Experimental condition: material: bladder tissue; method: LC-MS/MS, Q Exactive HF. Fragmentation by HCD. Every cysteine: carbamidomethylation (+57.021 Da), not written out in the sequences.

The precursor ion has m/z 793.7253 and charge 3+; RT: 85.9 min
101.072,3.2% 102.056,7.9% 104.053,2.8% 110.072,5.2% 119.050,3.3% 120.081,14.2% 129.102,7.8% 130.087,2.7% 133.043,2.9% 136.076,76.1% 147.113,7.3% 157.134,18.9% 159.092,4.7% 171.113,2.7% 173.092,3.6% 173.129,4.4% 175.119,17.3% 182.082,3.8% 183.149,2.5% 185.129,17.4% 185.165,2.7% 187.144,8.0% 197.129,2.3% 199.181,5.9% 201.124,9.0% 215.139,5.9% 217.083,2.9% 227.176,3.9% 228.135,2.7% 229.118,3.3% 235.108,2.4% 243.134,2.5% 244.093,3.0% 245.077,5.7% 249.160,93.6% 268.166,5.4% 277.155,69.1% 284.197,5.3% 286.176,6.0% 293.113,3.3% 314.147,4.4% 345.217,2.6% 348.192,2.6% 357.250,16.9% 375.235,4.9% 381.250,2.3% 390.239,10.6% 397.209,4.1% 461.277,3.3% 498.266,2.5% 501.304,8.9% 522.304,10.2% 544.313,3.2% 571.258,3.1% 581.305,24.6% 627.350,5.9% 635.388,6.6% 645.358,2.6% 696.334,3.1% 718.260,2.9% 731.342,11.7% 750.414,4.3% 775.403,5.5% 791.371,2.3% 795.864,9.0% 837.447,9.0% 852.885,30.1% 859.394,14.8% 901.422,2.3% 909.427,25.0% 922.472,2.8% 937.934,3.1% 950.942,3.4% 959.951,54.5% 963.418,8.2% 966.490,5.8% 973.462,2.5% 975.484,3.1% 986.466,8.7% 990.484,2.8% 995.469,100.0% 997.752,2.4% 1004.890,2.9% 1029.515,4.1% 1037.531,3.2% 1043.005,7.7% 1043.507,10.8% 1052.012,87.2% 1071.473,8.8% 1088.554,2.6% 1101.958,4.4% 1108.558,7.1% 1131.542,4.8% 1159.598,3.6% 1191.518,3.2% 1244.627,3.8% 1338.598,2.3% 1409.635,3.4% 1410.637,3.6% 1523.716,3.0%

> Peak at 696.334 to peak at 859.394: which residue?
The match is tyrosine (Y): gap 163.060, residue mass 163.063.

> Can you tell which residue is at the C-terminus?
That is arginine (R).

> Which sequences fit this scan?
YLIATLNESFRPDYDFSTAR 0.99

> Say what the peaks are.
102.06	imm(E)
120.08	imm(F)
136.08	imm(Y)
157.13	internal IA-CO
173.09	internal AT
175.12	y1
185.13	internal IA
187.14	internal TL-CO
197.13	internal TL-H2O
199.18	internal LI-CO
215.14	internal TL
217.08	internal ES
227.18	internal LI
228.14	internal LN
235.11	internal SF
244.09	internal NE
249.16	a2
268.17	internal IAT-H2O
277.16	b2
286.18	internal IAT
390.24	b3
461.28	b4
544.31	b5-H2O
581.31	y5
696.33	y6
731.34	y12++
795.86	y13++
852.89	y14++
859.39	y7
909.43	y15++
950.94	y16-H2O++
959.95	y16++
973.46	b16++
986.47	y17-H2O++
995.47	y17++
1043.01	y18-H2O++
1043.51	y18-NH3++
1052.01	y18++
1071.47	y9
1108.56	y19++

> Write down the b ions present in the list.
b2, b3, b4 and b16.

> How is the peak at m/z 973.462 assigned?
The peak at m/z 973.462 belongs to b16++, i.e. the first 16 residues (YLIATLNESFRPDYDF), charge 2+.

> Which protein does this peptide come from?
Repressor of RNA polymerase III transcription MAF1 homolog (MAF1, Q9H063), residues 95 to 114.